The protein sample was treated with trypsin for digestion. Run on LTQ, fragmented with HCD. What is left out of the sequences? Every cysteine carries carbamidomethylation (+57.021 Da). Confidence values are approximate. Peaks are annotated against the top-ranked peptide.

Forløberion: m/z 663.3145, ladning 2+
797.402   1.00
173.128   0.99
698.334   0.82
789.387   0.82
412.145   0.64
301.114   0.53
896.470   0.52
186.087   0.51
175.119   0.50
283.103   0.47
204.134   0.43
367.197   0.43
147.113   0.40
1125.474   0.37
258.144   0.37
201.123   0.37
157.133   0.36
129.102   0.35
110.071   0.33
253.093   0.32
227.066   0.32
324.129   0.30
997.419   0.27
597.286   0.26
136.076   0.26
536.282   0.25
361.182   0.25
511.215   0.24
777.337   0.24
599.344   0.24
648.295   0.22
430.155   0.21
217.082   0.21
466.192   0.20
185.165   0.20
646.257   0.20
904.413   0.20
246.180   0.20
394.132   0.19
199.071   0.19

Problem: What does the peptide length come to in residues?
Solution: Number of residues: 12.

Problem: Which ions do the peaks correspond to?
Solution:
y(1)-H2O: 129.102
imm Y: 136.076
y(1): 147.113
y(2): 204.134
a(2): 217.082
b(2)-H2O: 227.066
internal-DGQ: 301.114
y(3): 367.197
b(4)-H2O: 412.145
b(4): 430.155
b(5)-H2O: 511.215
y(5): 597.286
y(6): 698.334
y(7): 797.402
y(8): 896.470

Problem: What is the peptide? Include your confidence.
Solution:
1. EDGQVVTTEYGK: confident

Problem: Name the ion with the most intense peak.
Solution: That's y(7) at m/z 797.402, in other words the last 7 residues (VTTEYGK), charge 1+.